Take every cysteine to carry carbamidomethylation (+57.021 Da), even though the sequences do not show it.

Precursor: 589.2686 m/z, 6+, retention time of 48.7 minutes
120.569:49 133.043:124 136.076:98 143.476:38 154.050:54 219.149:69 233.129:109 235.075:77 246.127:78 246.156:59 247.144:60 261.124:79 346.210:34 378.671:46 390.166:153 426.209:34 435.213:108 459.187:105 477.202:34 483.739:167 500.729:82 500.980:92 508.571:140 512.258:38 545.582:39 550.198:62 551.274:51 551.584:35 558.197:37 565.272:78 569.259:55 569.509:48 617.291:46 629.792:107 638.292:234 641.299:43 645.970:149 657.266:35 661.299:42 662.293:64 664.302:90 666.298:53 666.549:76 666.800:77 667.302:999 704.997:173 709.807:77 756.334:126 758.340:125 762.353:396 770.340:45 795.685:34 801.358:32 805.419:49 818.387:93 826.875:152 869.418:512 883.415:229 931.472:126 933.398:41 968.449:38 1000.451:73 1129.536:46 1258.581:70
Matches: {"M(+15.99)TDGHVVLPYECISM(+15.99)IEPHREAYEEHEAR": "99%"}
Elemental formula: C150H228N42O51S3
Theoretical neutral mass: 3529.5701 Da
Mass error: -0.6 ppm
Source protein: Chromosome condensation protein dpy-27 (dpy-27, P48996)
Location: 1083-1111
Residues the ladder does not order: M1-H5, P18-A22, H26-E27, A28-R29
Annotated peaks: imm C(cam) (133.043), imm Y (136.076), int PY-CO (233.129), int SM(+15.99) (235.075), y(2) (246.156), int PY (261.124), b(7)²⁺ (378.671), int PYE (390.166), b(8)-H2O²⁺ (426.209), b(8)²⁺ (435.213), int SM(+15.99)IE (477.202), b(9)²⁺ (483.739), y(12)³⁺ (508.571), y(4) (512.258), int PYEC (550.198), y(13)³⁺ (551.584), b(5) (558.197), b(10)²⁺ (565.272), b(11)²⁺ (629.792), y(15)³⁺ (638.292), y(5) (641.299), b(6) (657.266), y(16)³⁺ (667.302), y(17)³⁺ (704.997), b(12)²⁺ (709.807), b(7) (756.334), y(18)³⁺ (758.340), y(12)²⁺ (762.353), y(6) (770.340), y(19)³⁺ (801.358), b(8)-CH4SO (805.419), y(13)²⁺ (826.875), b(8) (869.418), y(14)²⁺ (883.415), y(7) (933.398), y(16)-CH4SO²⁺ (968.449), y(16)²⁺ (1000.451), b(10) (1129.536), b(11) (1258.581)

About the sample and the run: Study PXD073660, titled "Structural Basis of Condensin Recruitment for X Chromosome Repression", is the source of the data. organism=Caenorhabditis elegans. Experimental condition: treatment: BS3 cross-linking; dose: 0.5 mM BS3; extract: in-gel trypsin digest of cross-linked bands. The peptides come from proteins digested with trypsin. Instrument = Orbitrap Ascend.